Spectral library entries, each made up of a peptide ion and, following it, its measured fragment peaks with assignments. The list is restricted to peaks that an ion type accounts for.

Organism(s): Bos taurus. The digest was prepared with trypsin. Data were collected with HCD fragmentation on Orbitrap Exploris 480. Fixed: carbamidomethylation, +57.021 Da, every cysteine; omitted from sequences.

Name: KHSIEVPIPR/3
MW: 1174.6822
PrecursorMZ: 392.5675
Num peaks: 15
110.071 14 imm(H)
158.092 6 y1-NH3
175.119 40 y1
183.149 25 int PI-CO
211.144 7 int PI
225.098 6 int HS
241.658 24 y4^2+
255.145 24 y2-NH3
266.161 11 b2
272.171 53 y2
385.256 11 y3
482.308 100 y4
577.311 8 b5-H2O
595.320 19 b5
694.389 6 b6
Reliability: very high

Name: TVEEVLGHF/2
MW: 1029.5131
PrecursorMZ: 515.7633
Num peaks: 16
110.071 17 imm(H)
120.081 12 imm(F)
167.093 3 int GH-CO
173.128 100 a2
195.087 10 int GH
201.123 22 b2
259.092 6 int EE
303.145 18 y2
308.172 4 int LGH
358.160 4 int VEE
360.166 18 y3
473.250 11 y4
572.319 6 y5
701.361 5 y6
812.395 7 y7-H2O
830.404 17 y7
Reliability: very high